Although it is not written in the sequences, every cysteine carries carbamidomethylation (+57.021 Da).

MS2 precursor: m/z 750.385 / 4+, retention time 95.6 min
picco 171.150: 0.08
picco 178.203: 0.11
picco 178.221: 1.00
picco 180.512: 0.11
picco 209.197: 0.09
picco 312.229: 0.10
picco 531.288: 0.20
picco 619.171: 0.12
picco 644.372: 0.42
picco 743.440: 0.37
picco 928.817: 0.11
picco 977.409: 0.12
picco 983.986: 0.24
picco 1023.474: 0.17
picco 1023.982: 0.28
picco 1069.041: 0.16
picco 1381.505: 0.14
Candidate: VVIIK(+114.04)NMFHPMDFEDDPLVLNEIR
Estimated confidence: uncertain
Fragment assignments: 644.372 y5; 743.440 y6; 1023.982 b16^2 isotope; 531.288 y4; 1023.474 b16^2; 312.229 b3; 171.150 a2

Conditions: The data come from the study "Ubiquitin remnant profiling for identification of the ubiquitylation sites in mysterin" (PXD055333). The sample material stems from Homo sapiens. Sample conditions: strain: HEK293T; material: cells; genotype: mysterin RING finger and ATPase mutant (H4014N/K2426A/K2775A) overexpression; extract: K-ε-GG ubiquitin remnant peptide enrichment. Proteins were subjected to digestion with trypsin. The spectra come from Orbitrap Fusion Lumos, and fragmentation was by HCD.